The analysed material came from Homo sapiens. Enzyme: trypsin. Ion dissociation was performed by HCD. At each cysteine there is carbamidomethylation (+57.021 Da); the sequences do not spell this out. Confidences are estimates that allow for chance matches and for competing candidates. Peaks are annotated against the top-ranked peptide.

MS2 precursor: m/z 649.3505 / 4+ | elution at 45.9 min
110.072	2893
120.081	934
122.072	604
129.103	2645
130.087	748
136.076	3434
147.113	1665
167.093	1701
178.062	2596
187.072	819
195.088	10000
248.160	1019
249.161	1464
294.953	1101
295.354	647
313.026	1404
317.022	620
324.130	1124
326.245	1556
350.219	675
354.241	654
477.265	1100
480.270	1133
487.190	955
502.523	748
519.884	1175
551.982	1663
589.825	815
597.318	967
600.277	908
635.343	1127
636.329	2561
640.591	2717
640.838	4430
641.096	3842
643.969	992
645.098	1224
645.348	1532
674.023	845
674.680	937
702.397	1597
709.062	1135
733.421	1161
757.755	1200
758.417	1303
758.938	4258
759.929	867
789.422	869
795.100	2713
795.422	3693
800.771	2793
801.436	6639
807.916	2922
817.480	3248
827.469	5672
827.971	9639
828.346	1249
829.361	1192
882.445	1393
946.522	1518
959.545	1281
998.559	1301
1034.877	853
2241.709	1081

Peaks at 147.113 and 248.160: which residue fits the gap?
The interval measures 101.047 and matches threonine (T), residue mass 101.048.

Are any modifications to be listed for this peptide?
No, none.

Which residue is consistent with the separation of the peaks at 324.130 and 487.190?
The two peaks differ by 163.060; this matches tyrosine (Y), residue mass 163.063.

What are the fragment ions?
110.072 immonium H | 129.103 y1-H2O | 130.087 y1-NH3 | 136.076 immonium Y | 147.113 y1 | 167.093 a2 | 195.088 b2 | 248.160 y2 | 324.130 b3 | 477.265 y4 | 487.190 b4 | 551.982 y15(3+) | 600.277 b5 | 645.098 prec-NH3(4+) | 645.348 prec-NH3(4+)+i | 702.397 y13(2+) | 757.755 y20(3+) | 758.938 y14(2+) | 800.771 y21(3+) | 817.480 y8 | 827.469 y15(2+) | 827.971 y15(2+)+i | 946.522 y9

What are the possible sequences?
GHEYINNIHLTRSLEGALVQTTK
Conf.: confident
Not ruled out: nothing close

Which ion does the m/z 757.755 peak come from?
m/z 757.755 is due to y20(3+), that is, the last 20 residues (YINNIHLTRSLEGALVQTTK), charge 3+.

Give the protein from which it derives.
Baculoviral IAP repeat-containing protein 8 (BIRC8, Q96P09), residues 74 to 96.

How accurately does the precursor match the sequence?
With a calculated m/z of 649.3476, the error comes to +4.5 ppm.